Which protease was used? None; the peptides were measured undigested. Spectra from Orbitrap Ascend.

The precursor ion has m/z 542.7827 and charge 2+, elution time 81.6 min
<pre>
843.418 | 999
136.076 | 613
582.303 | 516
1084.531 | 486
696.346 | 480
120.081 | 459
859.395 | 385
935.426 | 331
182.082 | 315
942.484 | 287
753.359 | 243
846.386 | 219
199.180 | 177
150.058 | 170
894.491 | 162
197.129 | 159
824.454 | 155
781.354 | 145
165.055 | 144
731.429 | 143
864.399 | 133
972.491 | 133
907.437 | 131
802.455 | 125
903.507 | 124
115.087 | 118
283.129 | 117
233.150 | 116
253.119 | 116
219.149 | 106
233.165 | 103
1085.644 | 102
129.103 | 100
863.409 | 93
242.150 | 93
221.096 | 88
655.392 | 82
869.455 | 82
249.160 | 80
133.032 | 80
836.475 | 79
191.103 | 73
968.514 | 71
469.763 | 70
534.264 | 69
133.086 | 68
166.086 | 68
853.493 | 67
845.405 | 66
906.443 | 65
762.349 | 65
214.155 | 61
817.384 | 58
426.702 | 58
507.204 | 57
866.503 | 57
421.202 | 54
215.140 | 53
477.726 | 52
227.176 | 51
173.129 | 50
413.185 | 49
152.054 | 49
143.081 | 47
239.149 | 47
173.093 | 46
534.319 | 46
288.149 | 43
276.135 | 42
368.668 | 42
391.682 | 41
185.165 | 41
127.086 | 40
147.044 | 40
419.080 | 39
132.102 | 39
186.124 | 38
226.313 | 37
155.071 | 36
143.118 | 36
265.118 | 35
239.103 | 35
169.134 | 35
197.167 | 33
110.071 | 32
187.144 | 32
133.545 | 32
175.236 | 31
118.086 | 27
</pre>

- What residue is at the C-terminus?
  It is tyrosine (Y).

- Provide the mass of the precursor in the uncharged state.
  1083.551 Da, which is the difference m/z − 1.00728 multiplied by 2.

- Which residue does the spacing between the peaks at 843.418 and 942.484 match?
  That is a gap of 99.066, so it matches valine (V) (residue mass 99.068).

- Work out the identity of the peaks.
  a2 115.087; imm(F) 120.081; imm(Y) 136.076; b2 143.081; y1 182.082; a3 214.155; b3 242.150; p-17^2 534.264; y4 582.303; y5 696.346; y6 843.418; y7 942.484

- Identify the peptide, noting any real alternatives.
  * AAVFNPRFY, 99%

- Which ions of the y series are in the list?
  y1, y4, y5, y6 and y7.

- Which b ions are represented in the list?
  b2 and b3.

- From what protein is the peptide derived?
  Macrophage metalloelastase (MMP12, P39900), residues 382 to 390.